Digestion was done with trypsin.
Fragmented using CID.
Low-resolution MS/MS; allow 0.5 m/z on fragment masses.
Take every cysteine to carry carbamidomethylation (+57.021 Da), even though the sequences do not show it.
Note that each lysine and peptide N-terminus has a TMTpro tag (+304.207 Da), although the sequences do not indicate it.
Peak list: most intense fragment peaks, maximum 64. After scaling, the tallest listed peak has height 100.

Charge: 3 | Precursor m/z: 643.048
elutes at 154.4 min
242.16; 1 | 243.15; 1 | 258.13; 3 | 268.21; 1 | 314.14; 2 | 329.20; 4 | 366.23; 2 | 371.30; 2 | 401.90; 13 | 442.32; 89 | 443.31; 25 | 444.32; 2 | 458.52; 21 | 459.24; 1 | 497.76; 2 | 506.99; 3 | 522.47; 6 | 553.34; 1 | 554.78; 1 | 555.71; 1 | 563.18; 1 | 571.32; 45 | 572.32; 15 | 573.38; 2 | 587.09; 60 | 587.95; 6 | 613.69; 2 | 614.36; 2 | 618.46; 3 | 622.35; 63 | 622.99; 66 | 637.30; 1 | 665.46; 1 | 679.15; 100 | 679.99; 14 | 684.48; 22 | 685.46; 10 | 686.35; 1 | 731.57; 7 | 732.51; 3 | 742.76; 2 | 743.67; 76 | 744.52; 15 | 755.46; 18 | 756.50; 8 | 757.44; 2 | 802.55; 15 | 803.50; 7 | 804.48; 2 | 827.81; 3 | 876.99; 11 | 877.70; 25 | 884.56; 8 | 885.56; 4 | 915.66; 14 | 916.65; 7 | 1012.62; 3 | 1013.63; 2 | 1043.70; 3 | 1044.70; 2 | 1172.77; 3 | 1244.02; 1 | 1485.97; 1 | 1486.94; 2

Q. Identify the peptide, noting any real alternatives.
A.
  ELALALQEALEPAVR (confident, 99%)

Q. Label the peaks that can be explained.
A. 442.32 -> y4, 571.32 -> y5, 684.48 -> y6, 755.46 -> y7, 884.56 -> y8, 1012.62 -> y9, 506.99 -> y9++, 618.46 -> b3, 731.57 -> b4, 802.55 -> b5, 401.90 -> b5++, 915.66 -> b6, 458.52 -> b6++, 1043.70 -> b7, 522.47 -> b7++, 1172.77 -> b8, 587.09 -> b8++, 622.35 -> b9++, 679.15 -> b10++, 1485.97 -> b11, 743.67 -> b11++, 827.81 -> b13++, 876.99 -> b14++, 443.31 -> y4 isotope, 572.32 -> y5 isotope, 685.46 -> y6 isotope, 732.51 -> b4 isotope, 756.50 -> y7 isotope, 803.50 -> b5 isotope, 885.56 -> y8 isotope, 916.65 -> b6 isotope, 1013.63 -> y9 isotope, 1044.70 -> b7 isotope, 1486.94 -> b11 isotope

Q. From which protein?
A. Exosome complex component MTR3 (EXOSC6, Q5RKV6), residues 121 to 135.